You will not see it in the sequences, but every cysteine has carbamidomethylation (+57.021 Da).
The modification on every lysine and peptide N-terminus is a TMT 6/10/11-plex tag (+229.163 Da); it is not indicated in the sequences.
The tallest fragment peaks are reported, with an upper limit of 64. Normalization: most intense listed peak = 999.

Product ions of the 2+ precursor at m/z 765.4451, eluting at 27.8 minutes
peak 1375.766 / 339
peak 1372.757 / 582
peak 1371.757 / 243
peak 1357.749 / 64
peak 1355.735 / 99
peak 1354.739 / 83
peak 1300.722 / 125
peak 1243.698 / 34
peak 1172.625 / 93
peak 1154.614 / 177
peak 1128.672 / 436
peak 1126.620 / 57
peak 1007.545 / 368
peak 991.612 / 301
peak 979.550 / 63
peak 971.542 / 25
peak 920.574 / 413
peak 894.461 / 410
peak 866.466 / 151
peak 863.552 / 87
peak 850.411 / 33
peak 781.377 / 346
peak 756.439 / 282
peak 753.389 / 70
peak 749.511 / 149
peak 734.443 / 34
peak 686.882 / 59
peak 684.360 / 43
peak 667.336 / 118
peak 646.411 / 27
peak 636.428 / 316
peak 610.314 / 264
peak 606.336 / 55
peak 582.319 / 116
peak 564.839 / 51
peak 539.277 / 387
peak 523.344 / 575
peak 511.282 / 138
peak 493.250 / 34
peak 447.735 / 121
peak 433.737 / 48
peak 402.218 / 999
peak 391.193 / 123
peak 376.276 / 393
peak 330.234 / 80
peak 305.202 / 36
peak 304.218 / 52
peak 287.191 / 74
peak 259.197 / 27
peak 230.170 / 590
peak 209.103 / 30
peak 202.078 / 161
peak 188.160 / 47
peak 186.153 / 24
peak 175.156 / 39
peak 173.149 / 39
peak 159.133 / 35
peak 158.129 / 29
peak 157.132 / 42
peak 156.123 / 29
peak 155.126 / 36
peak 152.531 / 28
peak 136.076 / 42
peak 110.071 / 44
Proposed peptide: GDHAGNLIFK (confidence 0.99)
PTMs: only the fixed ones
Calculated monoisotopic mass: 1528.8768 Da
Bonds covered: 9 of 9
Observed mass: 1528.876 Da
Order not shown by the fragments: none
Fragment ions:
110.071: imm H
209.103: internal-HA
230.170: tag ion
259.197: a1
287.191: b1
376.276: y1
391.193: b6 2+
402.218: b2
447.735: b7 2+
511.282: a3
523.344: y2
539.277: b3
564.839: y8 2+
582.319: a4
610.314: b4
636.428: y3
667.336: b5
749.511: y4
756.439: parent-H2O 2+
781.377: b6
863.552: y5
866.466: a7
894.461: b7
920.574: y6
979.550: a8
991.612: y7
1007.545: b8
1126.620: a9
1128.672: y8
1154.614: b9
1243.698: y9

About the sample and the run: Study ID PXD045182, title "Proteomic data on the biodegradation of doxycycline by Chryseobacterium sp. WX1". Sampled organism(s): Chryseobacterium sp. P567. Proteolysis: trypsin. Instrument: Orbitrap Exploris 480; fragmentation: HCD.